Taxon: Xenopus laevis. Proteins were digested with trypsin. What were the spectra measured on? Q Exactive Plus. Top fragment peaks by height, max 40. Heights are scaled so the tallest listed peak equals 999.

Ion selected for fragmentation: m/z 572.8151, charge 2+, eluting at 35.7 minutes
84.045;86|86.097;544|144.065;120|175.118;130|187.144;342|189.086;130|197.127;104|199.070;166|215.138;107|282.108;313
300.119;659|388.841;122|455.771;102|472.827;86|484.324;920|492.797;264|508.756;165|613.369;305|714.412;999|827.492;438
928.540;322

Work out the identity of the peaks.
175.12: y1 +R
484.32: y4 +PVI
613.37: y5 +E
714.41: y6 +T
827.49: y7 +L
928.54: y8 +T
455.77: y8-H2O(2+)
199.07: b2-H2O
300.12: b3-H2O
189.09: a2
187.14: int(TL-CO)
197.13: int(PV)
215.14: int(TL)
84.05: immonium E-H2O
86.10: immonium L/I

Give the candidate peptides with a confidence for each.
DTTLTEPVIR [0.99]